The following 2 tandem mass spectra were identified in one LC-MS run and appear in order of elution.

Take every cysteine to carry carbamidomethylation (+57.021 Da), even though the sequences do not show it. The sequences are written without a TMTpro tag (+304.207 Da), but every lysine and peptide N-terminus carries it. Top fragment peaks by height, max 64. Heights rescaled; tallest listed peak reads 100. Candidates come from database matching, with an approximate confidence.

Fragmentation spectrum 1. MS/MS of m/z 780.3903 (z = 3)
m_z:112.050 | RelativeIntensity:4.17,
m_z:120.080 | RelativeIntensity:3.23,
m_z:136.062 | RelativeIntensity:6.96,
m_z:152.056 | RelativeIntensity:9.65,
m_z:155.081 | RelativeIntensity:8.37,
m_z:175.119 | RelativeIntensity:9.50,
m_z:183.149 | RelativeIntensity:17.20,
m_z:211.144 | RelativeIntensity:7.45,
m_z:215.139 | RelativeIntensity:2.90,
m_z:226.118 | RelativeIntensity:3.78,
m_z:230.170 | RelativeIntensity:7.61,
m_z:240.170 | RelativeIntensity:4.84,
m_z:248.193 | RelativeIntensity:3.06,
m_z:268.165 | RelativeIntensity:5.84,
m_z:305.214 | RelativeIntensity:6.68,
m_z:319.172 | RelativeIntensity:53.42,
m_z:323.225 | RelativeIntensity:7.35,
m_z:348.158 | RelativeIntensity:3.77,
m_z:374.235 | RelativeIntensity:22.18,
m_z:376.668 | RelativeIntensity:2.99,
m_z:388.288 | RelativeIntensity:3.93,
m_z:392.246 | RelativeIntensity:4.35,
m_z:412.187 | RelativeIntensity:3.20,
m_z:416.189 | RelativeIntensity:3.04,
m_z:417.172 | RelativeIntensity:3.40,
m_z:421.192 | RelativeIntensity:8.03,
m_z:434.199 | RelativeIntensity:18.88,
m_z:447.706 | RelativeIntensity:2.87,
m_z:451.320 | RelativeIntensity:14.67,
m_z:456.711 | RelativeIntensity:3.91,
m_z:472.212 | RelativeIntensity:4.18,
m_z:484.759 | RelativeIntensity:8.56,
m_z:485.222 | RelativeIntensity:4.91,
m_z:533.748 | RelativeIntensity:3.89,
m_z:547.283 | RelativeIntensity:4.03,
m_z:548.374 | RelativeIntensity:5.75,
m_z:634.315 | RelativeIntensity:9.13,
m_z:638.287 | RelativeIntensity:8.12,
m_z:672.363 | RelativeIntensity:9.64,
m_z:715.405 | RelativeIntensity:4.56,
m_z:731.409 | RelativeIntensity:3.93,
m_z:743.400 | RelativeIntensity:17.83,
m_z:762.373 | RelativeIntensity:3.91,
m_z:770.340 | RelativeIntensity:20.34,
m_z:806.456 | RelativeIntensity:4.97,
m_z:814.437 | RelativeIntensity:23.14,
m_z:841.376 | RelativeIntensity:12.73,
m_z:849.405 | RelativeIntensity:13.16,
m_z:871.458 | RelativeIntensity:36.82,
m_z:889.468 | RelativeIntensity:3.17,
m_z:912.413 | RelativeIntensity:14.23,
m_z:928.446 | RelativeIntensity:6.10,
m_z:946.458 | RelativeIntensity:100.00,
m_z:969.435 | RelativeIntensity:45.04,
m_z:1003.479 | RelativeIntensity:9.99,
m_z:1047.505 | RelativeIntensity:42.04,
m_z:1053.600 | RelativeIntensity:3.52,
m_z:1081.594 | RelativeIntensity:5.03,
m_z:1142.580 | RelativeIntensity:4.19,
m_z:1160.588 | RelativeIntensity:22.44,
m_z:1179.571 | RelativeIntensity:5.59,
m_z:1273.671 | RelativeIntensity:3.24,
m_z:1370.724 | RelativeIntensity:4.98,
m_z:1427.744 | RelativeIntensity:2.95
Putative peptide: S[Phospho]PSGGAAGPLLTPSQSLDGSR
Probability correct: 0.95
Calculated mass: 2338.1491 Da
Interpreted peaks:
m_z:112.050 | RelativeIntensity:4.17 | annotation:?,
m_z:120.080 | RelativeIntensity:3.23 | annotation:?,
m_z:136.062 | RelativeIntensity:6.96 | annotation:?,
m_z:152.056 | RelativeIntensity:9.65 | annotation:?,
m_z:155.081 | RelativeIntensity:8.37 | annotation:internal GP,
m_z:175.119 | RelativeIntensity:9.50 | annotation:y1,
m_z:183.149 | RelativeIntensity:17.20 | annotation:internal PL-CO,
m_z:211.144 | RelativeIntensity:7.45 | annotation:internal PL,
m_z:215.139 | RelativeIntensity:2.90 | annotation:internal LT,
m_z:226.118 | RelativeIntensity:3.78 | annotation:internal AGP,
m_z:230.170 | RelativeIntensity:7.61 | annotation:?,
m_z:240.170 | RelativeIntensity:4.84 | annotation:?,
m_z:248.193 | RelativeIntensity:3.06 | annotation:?,
m_z:268.165 | RelativeIntensity:5.84 | annotation:internal GPL,
m_z:305.214 | RelativeIntensity:6.68 | annotation:whole tag,
m_z:319.172 | RelativeIntensity:53.42 | annotation:y3,
m_z:323.225 | RelativeIntensity:7.35 | annotation:?,
m_z:348.158 | RelativeIntensity:3.77 | annotation:?,
m_z:374.235 | RelativeIntensity:22.18 | annotation:?,
m_z:376.668 | RelativeIntensity:2.99 | annotation:?,
m_z:388.288 | RelativeIntensity:3.93 | annotation:?,
m_z:392.246 | RelativeIntensity:4.35 | annotation:?,
m_z:412.187 | RelativeIntensity:3.20 | annotation:?,
m_z:416.189 | RelativeIntensity:3.04 | annotation:y4-H2O,
m_z:417.172 | RelativeIntensity:3.40 | annotation:y4-NH3,
m_z:421.192 | RelativeIntensity:8.03 | annotation:?,
m_z:434.199 | RelativeIntensity:18.88 | annotation:y4,
m_z:447.706 | RelativeIntensity:2.87 | annotation:?,
m_z:451.320 | RelativeIntensity:14.67 | annotation:?,
m_z:456.711 | RelativeIntensity:3.91 | annotation:?,
m_z:472.212 | RelativeIntensity:4.18 | annotation:b1,
m_z:484.759 | RelativeIntensity:8.56 | annotation:?,
m_z:485.222 | RelativeIntensity:4.91 | annotation:?,
m_z:533.748 | RelativeIntensity:3.89 | annotation:?,
m_z:547.283 | RelativeIntensity:4.03 | annotation:y5,
m_z:548.374 | RelativeIntensity:5.75 | annotation:?,
m_z:634.315 | RelativeIntensity:9.13 | annotation:y6,
m_z:638.287 | RelativeIntensity:8.12 | annotation:b3-H2O,
m_z:672.363 | RelativeIntensity:9.64 | annotation:b5-H3PO4,
m_z:715.405 | RelativeIntensity:4.56 | annotation:?,
m_z:731.409 | RelativeIntensity:3.93 | annotation:?,
m_z:743.400 | RelativeIntensity:17.83 | annotation:b6-H3PO4,
m_z:762.373 | RelativeIntensity:3.91 | annotation:y7,
m_z:770.340 | RelativeIntensity:20.34 | annotation:b5,
m_z:806.456 | RelativeIntensity:4.97 | annotation:?,
m_z:814.437 | RelativeIntensity:23.14 | annotation:b7-H3PO4,
m_z:841.376 | RelativeIntensity:12.73 | annotation:b6,
m_z:849.405 | RelativeIntensity:13.16 | annotation:y8,
m_z:871.458 | RelativeIntensity:36.82 | annotation:b8-H3PO4,
m_z:889.468 | RelativeIntensity:3.17 | annotation:?,
m_z:912.413 | RelativeIntensity:14.23 | annotation:b7,
m_z:928.446 | RelativeIntensity:6.10 | annotation:y9-H2O,
m_z:946.458 | RelativeIntensity:100.00 | annotation:y9,
m_z:969.435 | RelativeIntensity:45.04 | annotation:b8,
m_z:1003.479 | RelativeIntensity:9.99 | annotation:?,
m_z:1047.505 | RelativeIntensity:42.04 | annotation:y10,
m_z:1053.600 | RelativeIntensity:3.52 | annotation:?,
m_z:1081.594 | RelativeIntensity:5.03 | annotation:b10-H3PO4,
m_z:1142.580 | RelativeIntensity:4.19 | annotation:y11-H2O,
m_z:1160.588 | RelativeIntensity:22.44 | annotation:y11,
m_z:1179.571 | RelativeIntensity:5.59 | annotation:b10,
m_z:1273.671 | RelativeIntensity:3.24 | annotation:y12,
m_z:1370.724 | RelativeIntensity:4.98 | annotation:y13,
m_z:1427.744 | RelativeIntensity:2.95 | annotation:y14

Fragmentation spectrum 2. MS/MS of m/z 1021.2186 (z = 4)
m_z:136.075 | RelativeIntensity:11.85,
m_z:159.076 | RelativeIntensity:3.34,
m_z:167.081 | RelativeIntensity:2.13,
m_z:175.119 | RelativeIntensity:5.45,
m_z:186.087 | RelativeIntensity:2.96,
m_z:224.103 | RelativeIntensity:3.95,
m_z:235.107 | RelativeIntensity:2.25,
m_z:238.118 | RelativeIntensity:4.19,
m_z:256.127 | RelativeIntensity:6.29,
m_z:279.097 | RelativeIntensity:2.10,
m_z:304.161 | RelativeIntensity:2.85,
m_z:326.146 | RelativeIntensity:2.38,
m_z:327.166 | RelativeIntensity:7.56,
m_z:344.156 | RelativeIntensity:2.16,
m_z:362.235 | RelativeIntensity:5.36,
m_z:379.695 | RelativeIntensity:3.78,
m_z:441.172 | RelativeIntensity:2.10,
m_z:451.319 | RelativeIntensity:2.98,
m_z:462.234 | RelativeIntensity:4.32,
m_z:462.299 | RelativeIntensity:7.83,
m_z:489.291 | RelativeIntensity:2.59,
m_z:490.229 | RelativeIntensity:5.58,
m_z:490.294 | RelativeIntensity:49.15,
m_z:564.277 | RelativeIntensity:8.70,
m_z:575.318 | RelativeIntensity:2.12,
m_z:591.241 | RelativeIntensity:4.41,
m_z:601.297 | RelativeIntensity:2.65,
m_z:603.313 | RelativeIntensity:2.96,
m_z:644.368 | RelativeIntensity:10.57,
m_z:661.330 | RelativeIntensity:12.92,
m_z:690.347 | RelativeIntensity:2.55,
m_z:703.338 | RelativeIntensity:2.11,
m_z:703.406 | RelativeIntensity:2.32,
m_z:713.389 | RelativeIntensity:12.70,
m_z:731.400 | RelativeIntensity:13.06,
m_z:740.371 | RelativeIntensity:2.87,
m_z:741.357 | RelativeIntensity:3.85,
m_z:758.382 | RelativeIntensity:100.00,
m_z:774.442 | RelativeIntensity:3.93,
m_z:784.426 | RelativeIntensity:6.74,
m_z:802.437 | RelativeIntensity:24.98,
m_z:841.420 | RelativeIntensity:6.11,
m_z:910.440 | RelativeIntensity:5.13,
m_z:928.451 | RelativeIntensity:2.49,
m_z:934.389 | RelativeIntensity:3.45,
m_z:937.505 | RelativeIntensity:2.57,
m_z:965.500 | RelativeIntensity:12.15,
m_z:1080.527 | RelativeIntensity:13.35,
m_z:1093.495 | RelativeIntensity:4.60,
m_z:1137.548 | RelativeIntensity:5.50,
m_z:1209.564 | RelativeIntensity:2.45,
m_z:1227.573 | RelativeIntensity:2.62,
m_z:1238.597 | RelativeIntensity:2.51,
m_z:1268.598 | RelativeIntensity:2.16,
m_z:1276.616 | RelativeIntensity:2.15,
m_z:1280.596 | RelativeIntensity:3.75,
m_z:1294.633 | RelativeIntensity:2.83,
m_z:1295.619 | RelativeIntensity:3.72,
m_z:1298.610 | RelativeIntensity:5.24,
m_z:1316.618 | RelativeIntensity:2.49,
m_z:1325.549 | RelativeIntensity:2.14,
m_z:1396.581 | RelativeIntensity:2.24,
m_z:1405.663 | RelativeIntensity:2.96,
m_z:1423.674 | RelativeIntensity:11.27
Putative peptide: GQPGSAYDGTGQPSAAYLSMSQGAVANANST[Phospho]PPPYER
Probability correct: 0.85
Could also be: GQPGSAYDGTGQPSAAYLSMSQGAVANANS[Phospho]TPPPYER (confidence 0.15)
Calculated mass: 4080.8485 Da
Interpreted peaks (best match):
m_z:136.075 | RelativeIntensity:11.85 | annotation:imm Y,
m_z:159.076 | RelativeIntensity:3.34 | annotation:internal SA,
m_z:167.081 | RelativeIntensity:2.13 | annotation:?,
m_z:175.119 | RelativeIntensity:5.45 | annotation:y1,
m_z:186.087 | RelativeIntensity:2.96 | annotation:internal GQ,
m_z:224.103 | RelativeIntensity:3.95 | annotation:?,
m_z:235.107 | RelativeIntensity:2.25 | annotation:internal AY,
m_z:238.118 | RelativeIntensity:4.19 | annotation:internal PSA-H2O,
m_z:256.127 | RelativeIntensity:6.29 | annotation:internal PSA,
m_z:279.097 | RelativeIntensity:2.10 | annotation:internal YD,
m_z:304.161 | RelativeIntensity:2.85 | annotation:y2,
m_z:326.146 | RelativeIntensity:2.38 | annotation:?,
m_z:327.166 | RelativeIntensity:7.56 | annotation:internal PSAA,
m_z:344.156 | RelativeIntensity:2.16 | annotation:internal GTGQ,
m_z:362.235 | RelativeIntensity:5.36 | annotation:b1,
m_z:379.695 | RelativeIntensity:3.78 | annotation:y6++,
m_z:441.172 | RelativeIntensity:2.10 | annotation:?,
m_z:451.319 | RelativeIntensity:2.98 | annotation:?,
m_z:462.234 | RelativeIntensity:4.32 | annotation:?,
m_z:462.299 | RelativeIntensity:7.83 | annotation:a2,
m_z:489.291 | RelativeIntensity:2.59 | annotation:?,
m_z:490.229 | RelativeIntensity:5.58 | annotation:internal PSAAY,
m_z:490.294 | RelativeIntensity:49.15 | annotation:b2,
m_z:564.277 | RelativeIntensity:8.70 | annotation:y4,
m_z:575.318 | RelativeIntensity:2.12 | annotation:?,
m_z:591.241 | RelativeIntensity:4.41 | annotation:internal PGSAYD,
m_z:601.297 | RelativeIntensity:2.65 | annotation:?,
m_z:603.313 | RelativeIntensity:2.96 | annotation:internal PSAAYL,
m_z:644.368 | RelativeIntensity:10.57 | annotation:b4,
m_z:661.330 | RelativeIntensity:12.92 | annotation:y5,
m_z:690.347 | RelativeIntensity:2.55 | annotation:?,
m_z:703.338 | RelativeIntensity:2.11 | annotation:?,
m_z:703.406 | RelativeIntensity:2.32 | annotation:a5,
m_z:713.389 | RelativeIntensity:12.70 | annotation:b5-H2O,
m_z:731.400 | RelativeIntensity:13.06 | annotation:b5,
m_z:740.371 | RelativeIntensity:2.87 | annotation:y6-H2O,
m_z:741.357 | RelativeIntensity:3.85 | annotation:y6-NH3,
m_z:758.382 | RelativeIntensity:100.00 | annotation:y6,
m_z:774.442 | RelativeIntensity:3.93 | annotation:a6,
m_z:784.426 | RelativeIntensity:6.74 | annotation:b6-H2O,
m_z:802.437 | RelativeIntensity:24.98 | annotation:b6,
m_z:841.420 | RelativeIntensity:6.11 | annotation:y7-H3PO4,
m_z:910.440 | RelativeIntensity:5.13 | annotation:?,
m_z:928.451 | RelativeIntensity:2.49 | annotation:y8-H3PO4,
m_z:934.389 | RelativeIntensity:3.45 | annotation:?,
m_z:937.505 | RelativeIntensity:2.57 | annotation:a7,
m_z:965.500 | RelativeIntensity:12.15 | annotation:b7,
m_z:1080.527 | RelativeIntensity:13.35 | annotation:b8,
m_z:1093.495 | RelativeIntensity:4.60 | annotation:?,
m_z:1137.548 | RelativeIntensity:5.50 | annotation:b9,
m_z:1209.564 | RelativeIntensity:2.45 | annotation:?,
m_z:1227.573 | RelativeIntensity:2.62 | annotation:y11-H3PO4,
m_z:1238.597 | RelativeIntensity:2.51 | annotation:b10,
m_z:1268.598 | RelativeIntensity:2.16 | annotation:?,
m_z:1276.616 | RelativeIntensity:2.15 | annotation:?,
m_z:1280.596 | RelativeIntensity:3.75 | annotation:?,
m_z:1294.633 | RelativeIntensity:2.83 | annotation:?,
m_z:1295.619 | RelativeIntensity:3.72 | annotation:b11,
m_z:1298.610 | RelativeIntensity:5.24 | annotation:y12-H3PO4,
m_z:1316.618 | RelativeIntensity:2.49 | annotation:?,
m_z:1325.549 | RelativeIntensity:2.14 | annotation:y11,
m_z:1396.581 | RelativeIntensity:2.24 | annotation:y12,
m_z:1405.663 | RelativeIntensity:2.96 | annotation:b12-H2O,
m_z:1423.674 | RelativeIntensity:11.27 | annotation:b12

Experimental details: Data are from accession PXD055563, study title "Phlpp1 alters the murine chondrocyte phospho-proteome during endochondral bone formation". Sample: Mus musculus. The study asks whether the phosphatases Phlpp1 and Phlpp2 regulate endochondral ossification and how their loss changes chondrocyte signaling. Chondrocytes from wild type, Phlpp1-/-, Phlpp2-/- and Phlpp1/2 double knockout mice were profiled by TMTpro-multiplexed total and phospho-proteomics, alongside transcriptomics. Sample details: material: chondrocytes; extract: phosphopeptide enriched (Fe-NTA); fraction: 06. Peptides were produced with trypsin as the protease. Mass spectrometer: Orbitrap Fusion Lumos.